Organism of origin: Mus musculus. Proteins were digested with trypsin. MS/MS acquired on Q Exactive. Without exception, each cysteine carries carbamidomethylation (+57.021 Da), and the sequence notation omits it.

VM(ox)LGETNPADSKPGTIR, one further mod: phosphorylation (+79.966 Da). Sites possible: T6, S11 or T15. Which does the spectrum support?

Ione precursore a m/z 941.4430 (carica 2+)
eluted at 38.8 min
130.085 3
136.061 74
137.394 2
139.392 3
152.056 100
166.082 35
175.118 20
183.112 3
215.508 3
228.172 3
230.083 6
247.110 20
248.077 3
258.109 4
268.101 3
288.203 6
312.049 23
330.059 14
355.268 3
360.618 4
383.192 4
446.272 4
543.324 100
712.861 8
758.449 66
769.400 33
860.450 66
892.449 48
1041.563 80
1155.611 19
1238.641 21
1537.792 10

Compatible with y_7 at 758.449, y_10 at 1041.563 and y_11 at 1155.611: T6. Not compatible: S11. The assignment to T6 agrees with y_5 at 543.324, y_7 at 758.449 and y_10 at 1041.563, while the assignment to T15 does not. Modification site T6, peptide VM(ox)LGET(ph)NPADSKPGTIR.

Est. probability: 99%
Annotated peaks: 175.118 (y_1), 288.203 (y_2), 446.272 (y_4), 543.324 (y_5), 758.449 (y_7), 1041.563 (y_10), 1155.611 (y_11), 247.110 (b_2), 1238.641 (y_12-H3PO4), 712.861 (y_14-H3PO4++), 1537.792 (y_15-H3PO4), 769.400 (y_15-H3PO4++), 183.112 (b_2-CH4SO), 892.449 (precursor-H3PO4++)